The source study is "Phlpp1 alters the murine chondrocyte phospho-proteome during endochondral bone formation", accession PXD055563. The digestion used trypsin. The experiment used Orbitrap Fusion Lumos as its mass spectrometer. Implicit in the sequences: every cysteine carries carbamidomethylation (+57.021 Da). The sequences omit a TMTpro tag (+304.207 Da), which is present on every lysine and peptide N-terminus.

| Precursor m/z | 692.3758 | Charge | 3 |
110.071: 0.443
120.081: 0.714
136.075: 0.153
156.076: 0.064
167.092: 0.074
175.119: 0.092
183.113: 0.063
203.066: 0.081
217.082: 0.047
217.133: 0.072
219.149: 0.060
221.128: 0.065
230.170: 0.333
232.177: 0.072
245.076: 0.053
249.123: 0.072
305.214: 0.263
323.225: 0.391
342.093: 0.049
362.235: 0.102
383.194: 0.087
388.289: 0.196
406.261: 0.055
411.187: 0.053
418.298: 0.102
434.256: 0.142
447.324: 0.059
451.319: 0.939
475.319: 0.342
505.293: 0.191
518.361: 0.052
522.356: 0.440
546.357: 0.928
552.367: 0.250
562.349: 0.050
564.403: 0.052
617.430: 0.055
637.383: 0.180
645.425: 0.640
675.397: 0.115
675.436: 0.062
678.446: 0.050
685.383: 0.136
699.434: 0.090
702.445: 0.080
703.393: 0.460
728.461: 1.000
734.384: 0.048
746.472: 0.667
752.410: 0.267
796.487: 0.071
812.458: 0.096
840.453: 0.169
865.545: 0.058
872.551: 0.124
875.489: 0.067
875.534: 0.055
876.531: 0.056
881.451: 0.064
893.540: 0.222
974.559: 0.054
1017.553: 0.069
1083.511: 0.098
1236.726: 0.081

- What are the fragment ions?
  {"y1": 451.32, "y2": 522.36, "y3": 637.38, "y4": 752.41, "y5": 881.45, "y7": 1083.51, "b1": 362.24, "b2": 475.32, "b3": 546.36, "b4": 645.43, "b5": 746.47, "b6": 893.54, "b5-H2O": 728.46, "b6-H2O": 875.53, "a2": 447.32, "a3": 518.36, "a4": 617.43, "a6": 865.55, "int SD": 203.07, "int DE-CO": 217.08, "int TF-CO": 221.13, "int DE": 245.08, "int TF": 249.12, "imm(F)": 120.08, "tag ion": 305.21, "b6-H2O 13C": 876.53}

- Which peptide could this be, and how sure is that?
  GLAVTFVSDEN(deam)DAK
Assignment confidence: very strong

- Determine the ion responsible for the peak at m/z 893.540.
  m/z 893.540 is due to b6, that is, the first 6 residues (GLAVTF), charge 1+.